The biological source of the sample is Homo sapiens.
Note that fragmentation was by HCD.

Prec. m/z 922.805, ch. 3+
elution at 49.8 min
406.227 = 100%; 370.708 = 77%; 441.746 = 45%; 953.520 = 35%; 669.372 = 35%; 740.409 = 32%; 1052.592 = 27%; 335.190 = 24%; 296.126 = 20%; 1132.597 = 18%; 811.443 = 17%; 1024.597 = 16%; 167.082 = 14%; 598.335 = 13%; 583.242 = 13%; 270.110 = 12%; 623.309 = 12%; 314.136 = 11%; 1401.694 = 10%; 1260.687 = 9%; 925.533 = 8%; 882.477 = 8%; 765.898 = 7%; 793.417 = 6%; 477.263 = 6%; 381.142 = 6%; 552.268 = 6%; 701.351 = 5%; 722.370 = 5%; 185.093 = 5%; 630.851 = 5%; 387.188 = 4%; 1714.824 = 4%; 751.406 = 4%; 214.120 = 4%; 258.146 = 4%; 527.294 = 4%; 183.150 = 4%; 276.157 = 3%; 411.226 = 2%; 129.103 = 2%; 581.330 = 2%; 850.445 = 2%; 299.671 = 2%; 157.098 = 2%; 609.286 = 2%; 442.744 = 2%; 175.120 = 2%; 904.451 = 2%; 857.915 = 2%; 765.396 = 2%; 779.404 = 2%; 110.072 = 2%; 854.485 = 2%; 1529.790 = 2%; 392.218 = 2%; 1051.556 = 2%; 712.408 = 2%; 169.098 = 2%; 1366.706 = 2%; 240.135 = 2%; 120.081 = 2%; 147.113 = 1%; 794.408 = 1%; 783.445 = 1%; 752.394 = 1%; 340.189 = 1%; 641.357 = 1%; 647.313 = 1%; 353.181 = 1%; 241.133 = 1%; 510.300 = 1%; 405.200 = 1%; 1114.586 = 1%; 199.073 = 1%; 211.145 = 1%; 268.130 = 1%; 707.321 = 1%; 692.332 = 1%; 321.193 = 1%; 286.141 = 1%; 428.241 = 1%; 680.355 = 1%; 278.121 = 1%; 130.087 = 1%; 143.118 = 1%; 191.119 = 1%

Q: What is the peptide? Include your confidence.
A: REAAVAAAAAAVPSEPGDPLEAVAFEEK
ID confidence: almost certain, 99%

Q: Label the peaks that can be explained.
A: 120.08: immonium F, 129.10: y1-H2O, 130.09: y1-NH3, 147.11: y1, 157.10: PS-CO internal, 167.08: PS-H2O internal, 183.15: PL-CO internal, 185.09: PS internal, 211.15: PL internal, 214.12: AAA internal, 258.15: y2-H2O, 270.11: PGD internal, 276.16: y2, 296.13: PSE-H2O internal, 299.67: b6(2+), 314.14: PSE internal, 335.19: b7(2+), 340.19: PLE internal, 353.18: y6-NH3(2+), 370.71: b8(2+), 387.19: y3-H2O, 405.20: y3, 406.23: b9(2+), 411.23: PLEA internal, 441.75: b10(2+), 477.26: b11(2+), 527.29: b5, 552.27: y4, 581.33: PLEAVA internal, 583.24: PSEPGD internal, 598.34: b6, 623.31: y5, 669.37: b7, 701.35: y13(2+), 722.37: y6, 740.41: b8, 793.42: y7, 811.44: b9, 854.49: a10, 857.92: y16(2+), 882.48: b10, 904.45: y8-H2O, 953.52: b11, 1024.60: a12, 1052.59: b12, 1114.59: y10-H2O, 1132.60: y10, 1401.69: y13, 1714.82: y16

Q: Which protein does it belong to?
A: Tyrosine 3-monooxygenase (TH, P07101), residues 80 to 107.